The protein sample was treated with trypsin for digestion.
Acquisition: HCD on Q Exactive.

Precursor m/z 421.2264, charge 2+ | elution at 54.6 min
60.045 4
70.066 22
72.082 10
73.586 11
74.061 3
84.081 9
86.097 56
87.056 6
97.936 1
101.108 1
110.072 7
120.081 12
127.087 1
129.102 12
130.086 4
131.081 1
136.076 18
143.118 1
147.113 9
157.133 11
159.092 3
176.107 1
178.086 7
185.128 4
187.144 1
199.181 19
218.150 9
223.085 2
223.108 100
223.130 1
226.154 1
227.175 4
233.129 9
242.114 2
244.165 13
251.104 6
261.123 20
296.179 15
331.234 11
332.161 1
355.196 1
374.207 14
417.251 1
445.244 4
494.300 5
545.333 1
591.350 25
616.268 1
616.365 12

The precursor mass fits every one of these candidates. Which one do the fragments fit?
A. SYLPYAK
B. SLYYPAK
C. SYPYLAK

C fits best. The b and y ion matches total 5 for A, 2 for B and 7 for C.

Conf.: 98%
Labelled peaks:
* 147.11 = y1
* 218.15 = y2
* 331.23 = y3
* 494.30 = y4
* 591.35 = y5
* 296.18 = y5++
* 251.10 = b2
* 129.10 = y1-H2O
* 130.09 = y1-NH3
* 60.05 = a1
* 223.11 = a2
* 157.13 = int. LA-CO
* 185.13 = int. LA
* 233.13 = int. YP-CO
* 261.12 = int. YP
* 374.21 = int. PYL
* 445.24 = int. PYLA
* 70.07 = immonium P
* 84.08 = immonium K-NH3
* 86.10 = immonium L/I
* 101.11 = immonium K
* 136.08 = immonium Y